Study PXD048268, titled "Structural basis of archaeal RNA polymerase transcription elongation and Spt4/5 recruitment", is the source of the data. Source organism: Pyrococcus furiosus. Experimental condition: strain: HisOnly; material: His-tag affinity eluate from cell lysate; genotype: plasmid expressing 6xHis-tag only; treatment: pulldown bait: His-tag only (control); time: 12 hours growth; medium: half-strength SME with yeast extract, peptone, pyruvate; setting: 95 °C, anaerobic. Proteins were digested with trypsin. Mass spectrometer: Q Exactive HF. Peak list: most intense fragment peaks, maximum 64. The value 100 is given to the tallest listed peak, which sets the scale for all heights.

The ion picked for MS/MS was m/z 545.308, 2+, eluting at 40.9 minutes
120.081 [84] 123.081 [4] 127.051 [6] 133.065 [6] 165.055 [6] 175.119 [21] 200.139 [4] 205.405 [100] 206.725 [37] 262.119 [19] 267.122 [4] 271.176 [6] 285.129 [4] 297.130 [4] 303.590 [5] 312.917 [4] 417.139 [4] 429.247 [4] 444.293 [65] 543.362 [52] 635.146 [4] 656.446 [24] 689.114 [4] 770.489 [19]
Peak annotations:
* 175.119 = y1
* 444.293 = y4
* 543.362 = y5
* 656.446 = y6
* 770.489 = y7
* 271.176 = y2-NH3
* 417.139 = b4-NH3
* 262.119 = internal FN
* 120.081 = imm F
Suggested sequence: GDFNLVGVIR (prob. 99%)
PTMs: none; Molecular formula: C49H80N14O14; Theoretical neutral mass: 1088.5978 Da; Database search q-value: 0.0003; From protein: Elongation factor 1-beta (ef1b, Q8TZM5); Residues: 2-11; Protein's organism: Pyrococcus furiosus; Neutral mass: 1088.601 Da; Order not fixed by the main ion series: G1-F3, G7-I9